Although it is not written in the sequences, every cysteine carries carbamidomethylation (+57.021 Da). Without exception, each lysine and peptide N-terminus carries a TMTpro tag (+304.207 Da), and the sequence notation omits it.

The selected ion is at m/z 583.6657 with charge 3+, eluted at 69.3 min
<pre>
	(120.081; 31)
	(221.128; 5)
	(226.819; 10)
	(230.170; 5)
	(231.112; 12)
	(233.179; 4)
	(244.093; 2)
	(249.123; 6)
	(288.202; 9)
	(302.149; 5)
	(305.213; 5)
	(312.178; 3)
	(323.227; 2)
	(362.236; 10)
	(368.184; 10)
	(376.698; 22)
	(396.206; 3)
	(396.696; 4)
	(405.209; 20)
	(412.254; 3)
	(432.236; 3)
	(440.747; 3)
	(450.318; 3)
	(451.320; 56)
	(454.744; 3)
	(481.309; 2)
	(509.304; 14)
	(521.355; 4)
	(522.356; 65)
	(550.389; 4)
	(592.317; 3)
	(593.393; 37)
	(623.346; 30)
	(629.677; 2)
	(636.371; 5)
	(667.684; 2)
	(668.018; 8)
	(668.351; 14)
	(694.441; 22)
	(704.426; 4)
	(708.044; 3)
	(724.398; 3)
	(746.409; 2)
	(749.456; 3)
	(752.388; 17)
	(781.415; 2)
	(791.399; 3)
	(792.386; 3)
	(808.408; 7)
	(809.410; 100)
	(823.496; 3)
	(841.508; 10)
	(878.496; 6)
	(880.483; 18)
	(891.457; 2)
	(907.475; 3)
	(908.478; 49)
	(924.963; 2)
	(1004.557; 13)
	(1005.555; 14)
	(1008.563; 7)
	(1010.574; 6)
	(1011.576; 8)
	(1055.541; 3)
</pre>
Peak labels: 451.320 y1; 522.356 y2; 593.393 y3; 694.441 y4; 841.508 y5; 362.236 b1; 509.304 b2; 623.346 b3; 752.388 b4; 809.410 b5; 908.478 b6; 1055.541 b7; 823.496 y5-H2O; 412.254 y5-H2O^2+; 791.399 b5-H2O; 792.386 b5-NH3; 891.457 b6-NH3; 481.309 a2; 724.398 a4; 781.415 a5; 880.483 a6; 221.128 FT-CO internal; 231.112 FT-H2O internal; 244.093 NE internal; 249.123 FT internal; 120.081 F immonium; 305.213 tag ion
Best candidate: GFNEGVFTAAK
Posterior probability: 0.99
Precursor error: -0.1 ppm | Cleavages seen: 10 of 10 | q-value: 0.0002 | Neutral mass: 1747.975 Da | Order taken from the database: none

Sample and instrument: Proteins were digested with trypsin. These spectra were measured on Orbitrap Fusion Lumos.